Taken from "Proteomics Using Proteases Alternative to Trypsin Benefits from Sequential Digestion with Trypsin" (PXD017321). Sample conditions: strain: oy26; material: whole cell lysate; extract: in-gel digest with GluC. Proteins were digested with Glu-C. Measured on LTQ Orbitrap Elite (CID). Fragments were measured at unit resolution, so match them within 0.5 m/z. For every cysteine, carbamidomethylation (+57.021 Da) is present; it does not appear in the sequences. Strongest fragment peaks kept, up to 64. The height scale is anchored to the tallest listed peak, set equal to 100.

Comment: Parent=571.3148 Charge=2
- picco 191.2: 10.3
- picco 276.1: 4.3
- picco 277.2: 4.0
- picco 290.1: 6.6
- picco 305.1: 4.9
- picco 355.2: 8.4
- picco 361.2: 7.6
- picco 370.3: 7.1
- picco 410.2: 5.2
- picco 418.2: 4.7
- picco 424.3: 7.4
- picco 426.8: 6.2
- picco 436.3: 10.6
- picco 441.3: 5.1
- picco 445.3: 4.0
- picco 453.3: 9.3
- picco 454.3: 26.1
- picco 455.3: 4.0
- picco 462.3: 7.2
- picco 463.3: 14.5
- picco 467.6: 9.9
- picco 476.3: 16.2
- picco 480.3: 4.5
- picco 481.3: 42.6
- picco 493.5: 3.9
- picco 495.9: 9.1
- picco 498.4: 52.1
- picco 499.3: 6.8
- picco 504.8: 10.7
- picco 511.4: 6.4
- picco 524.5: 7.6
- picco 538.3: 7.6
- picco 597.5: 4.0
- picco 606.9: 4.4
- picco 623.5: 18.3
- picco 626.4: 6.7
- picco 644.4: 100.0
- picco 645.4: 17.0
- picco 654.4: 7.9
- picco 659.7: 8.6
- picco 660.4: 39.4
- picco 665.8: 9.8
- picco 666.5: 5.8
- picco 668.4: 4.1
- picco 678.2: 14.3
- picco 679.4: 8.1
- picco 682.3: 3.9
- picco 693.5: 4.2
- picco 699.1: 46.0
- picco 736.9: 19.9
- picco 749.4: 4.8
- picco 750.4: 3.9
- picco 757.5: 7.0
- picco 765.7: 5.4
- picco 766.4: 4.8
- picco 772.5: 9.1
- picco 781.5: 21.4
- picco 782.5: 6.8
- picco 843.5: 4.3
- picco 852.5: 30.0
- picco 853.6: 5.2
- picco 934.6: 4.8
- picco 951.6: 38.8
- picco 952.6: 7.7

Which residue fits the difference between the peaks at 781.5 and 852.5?
Peak-to-peak difference 71.0; matches alanine (A), residue mass 71.0.

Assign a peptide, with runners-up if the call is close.
1) GKLAQPSVAVGD, 0.99

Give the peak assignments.
191.2 = y2 | 290.1 = y3 | 361.2 = y4 | 370.3 = b4 | 476.3 = b10++ | 480.3 = b5-H2O | 481.3 = b5-NH3 | 498.4 = b5 | 499.3 = b5 13C | 626.4 = y7-H2O | 644.4 = y7 | 645.4 = y7 13C | 772.5 = y8 | 781.5 = b8 | 782.5 = b8 13C | 843.5 = y9 | 852.5 = b9 | 853.6 = b9 13C | 934.6 = b10-NH3 | 951.6 = b10 | 952.6 = b10 13C

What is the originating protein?
10 kDa heat shock protein, mitochondrial (hsp10, O59804), residues 60 to 71.

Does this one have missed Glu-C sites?
No site was missed.